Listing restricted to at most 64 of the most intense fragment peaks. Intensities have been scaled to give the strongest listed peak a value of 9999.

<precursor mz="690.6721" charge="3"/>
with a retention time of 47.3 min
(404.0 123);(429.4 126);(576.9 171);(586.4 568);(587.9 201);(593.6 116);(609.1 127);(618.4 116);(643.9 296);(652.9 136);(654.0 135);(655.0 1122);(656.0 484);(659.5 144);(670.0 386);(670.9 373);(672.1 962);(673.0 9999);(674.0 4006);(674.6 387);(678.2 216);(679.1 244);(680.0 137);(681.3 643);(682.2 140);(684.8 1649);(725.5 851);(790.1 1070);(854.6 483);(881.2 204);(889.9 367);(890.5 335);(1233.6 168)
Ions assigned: 586.4 = y_10++, 643.9 = y_11++, 725.5 = y_12++, 790.1 = y_13++, 854.6 = y_14++, 889.9 = y_15++, 684.8 = p-H2O+++
Peptide: QYAEEYDAQDKELVQLK (secure)
Modified residues: none
Molecular formula: C91H140N22O33
Calculated monoisotopic mass: 2068.9953 Da
Share of listed intensity explained: 20%
Bonds covered: 6 of 16
Observed mass: 2068.994 Da
Order not shown by the fragments: Q1-Y2, A8-K17

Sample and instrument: The peptides come from proteins digested with trypsin. Fragment ions were generated by CID. Fragments were measured at unit resolution, so match them within 0.5 m/z.